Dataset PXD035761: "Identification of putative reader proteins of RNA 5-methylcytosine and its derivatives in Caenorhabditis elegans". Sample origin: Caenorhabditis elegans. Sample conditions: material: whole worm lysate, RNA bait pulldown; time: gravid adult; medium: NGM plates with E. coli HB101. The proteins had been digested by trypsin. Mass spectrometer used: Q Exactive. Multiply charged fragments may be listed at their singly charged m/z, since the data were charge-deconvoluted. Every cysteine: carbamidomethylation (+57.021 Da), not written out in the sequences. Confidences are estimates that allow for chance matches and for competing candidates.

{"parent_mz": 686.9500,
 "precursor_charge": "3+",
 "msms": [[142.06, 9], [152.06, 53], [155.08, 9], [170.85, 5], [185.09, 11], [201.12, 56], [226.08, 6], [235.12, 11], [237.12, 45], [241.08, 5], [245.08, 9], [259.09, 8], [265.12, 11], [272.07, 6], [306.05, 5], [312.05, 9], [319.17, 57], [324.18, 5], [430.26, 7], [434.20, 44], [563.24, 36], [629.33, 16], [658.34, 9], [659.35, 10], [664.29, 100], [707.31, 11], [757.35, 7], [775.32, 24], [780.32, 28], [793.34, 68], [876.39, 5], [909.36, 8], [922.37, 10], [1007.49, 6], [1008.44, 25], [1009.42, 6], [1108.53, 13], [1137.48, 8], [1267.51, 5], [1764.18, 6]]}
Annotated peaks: 201.12 is a2; 235.12 is internal PH; 241.08 is internal EE-H2O; 245.08 is internal ED; 259.09 is internal EE; 319.17 is y3; 434.20 is y4; 563.24 is y5; 664.29 is y6; 707.31 is b6; 775.32 is y7-H2O; 793.34 is y7; 922.37 is y8; 1008.44 is b9; 1137.48 is b10
ID: DIPHEDVSDEEETEDGSR
Estimated confidence: high
Modifications: none | Molecular formula: C81H123N23O40 | Explained intensity: 61% | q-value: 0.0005 | Protein: Daf-12-interacting protein 1 (din-1, G5EGK6) | Protein's organism: Caenorhabditis elegans | Stretches of unproven order: D1-D6, V7-D9, G16-R18